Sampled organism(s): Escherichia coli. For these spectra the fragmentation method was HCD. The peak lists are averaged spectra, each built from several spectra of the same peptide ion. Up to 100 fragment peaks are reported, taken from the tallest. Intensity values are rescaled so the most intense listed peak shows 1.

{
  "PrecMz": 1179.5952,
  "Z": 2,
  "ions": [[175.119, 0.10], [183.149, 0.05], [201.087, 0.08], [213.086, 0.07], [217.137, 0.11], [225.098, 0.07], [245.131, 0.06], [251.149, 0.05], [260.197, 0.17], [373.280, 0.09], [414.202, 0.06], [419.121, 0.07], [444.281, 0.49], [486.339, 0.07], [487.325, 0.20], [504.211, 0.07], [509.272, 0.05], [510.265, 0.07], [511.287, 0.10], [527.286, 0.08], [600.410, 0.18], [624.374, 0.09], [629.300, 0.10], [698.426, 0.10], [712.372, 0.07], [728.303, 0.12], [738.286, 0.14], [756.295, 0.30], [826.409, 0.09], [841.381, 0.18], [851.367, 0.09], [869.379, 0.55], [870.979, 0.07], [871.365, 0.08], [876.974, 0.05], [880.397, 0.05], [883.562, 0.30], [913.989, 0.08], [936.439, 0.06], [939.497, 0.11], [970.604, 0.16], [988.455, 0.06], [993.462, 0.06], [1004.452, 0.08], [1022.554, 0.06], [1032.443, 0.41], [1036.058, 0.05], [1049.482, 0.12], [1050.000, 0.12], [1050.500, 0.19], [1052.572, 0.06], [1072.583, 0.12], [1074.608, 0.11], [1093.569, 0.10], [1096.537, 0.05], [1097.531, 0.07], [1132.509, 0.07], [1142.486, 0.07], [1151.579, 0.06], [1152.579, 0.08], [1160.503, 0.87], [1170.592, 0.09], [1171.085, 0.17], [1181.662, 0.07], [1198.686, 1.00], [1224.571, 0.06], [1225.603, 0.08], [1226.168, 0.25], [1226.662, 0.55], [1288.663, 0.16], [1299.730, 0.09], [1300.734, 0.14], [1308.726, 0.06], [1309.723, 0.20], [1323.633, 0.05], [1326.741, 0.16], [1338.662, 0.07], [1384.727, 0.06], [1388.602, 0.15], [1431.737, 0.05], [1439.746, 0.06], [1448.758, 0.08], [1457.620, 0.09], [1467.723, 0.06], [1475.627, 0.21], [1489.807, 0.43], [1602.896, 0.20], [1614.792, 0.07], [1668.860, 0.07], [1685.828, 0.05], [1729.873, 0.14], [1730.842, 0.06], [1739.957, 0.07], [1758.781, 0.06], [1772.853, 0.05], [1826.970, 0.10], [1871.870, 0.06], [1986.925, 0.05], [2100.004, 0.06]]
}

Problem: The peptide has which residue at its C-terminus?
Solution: That is lysine (K).

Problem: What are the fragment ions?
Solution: y11 at 1198.686 | b10 at 1160.503 | b8 at 869.379 | y13 at 1489.807 | b9 at 1032.443 | b7 at 756.295 | y8 at 883.562 | b13 at 1475.627 | y12-NH3 at 1309.723 | y4 at 487.325 | y14 at 1602.896 | b19^2 13C at 1050.500 | y5 at 600.410 | a8 at 841.381 | y2 at 260.197 | p-NH3^2 at 1171.085 | y12 at 1326.741 | y9 at 970.604 | b12 at 1388.602 | b7-H2O at 738.286 | b19^2 at 1050.000 | a7 at 728.303 | int. MI-CO at 217.137 | y16 at 1826.970 | y19^2 at 1093.569 | int. PSVLN at 511.287 | p-H2O^2 at 1170.592 | b13-H2O at 1457.620 | y3 at 373.280 | int. PSVLNL at 624.374 | b8-H2O at 851.367 | a9 at 1004.452 | y16^2 at 913.989 | b10-H2O at 1142.486 | a10 at 1132.509 | y11-NH3 at 1181.662 | int. SH at 225.098 | y15 at 1739.957 | b4 at 419.121 | b20-H2O^2 at 1097.531 | int. MI at 245.131 | y12-H2O at 1308.726 | b18^2 at 993.462 | b17^2 at 936.439 | b17 at 1871.870 | b16 at 1758.781 | y18^2 at 1036.058 | int. HL at 251.149

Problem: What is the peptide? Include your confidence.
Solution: GN[Deamidated]DMISHLYQPMSPSVLNLIK (confident)

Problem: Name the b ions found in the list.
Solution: b4, b7, b8, b9, b10, b12, b13, b16, b17, b18 and b19.

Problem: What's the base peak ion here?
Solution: At m/z 1198.686: y11, corresponding to the last 11 residues (PMSPSVLNLIK), charge 1+.

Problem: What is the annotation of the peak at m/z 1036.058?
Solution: That peak, m/z 1036.058, is y18^2: the last 18 residues (MISHLYQPMSPSVLNLIK), charge 2+.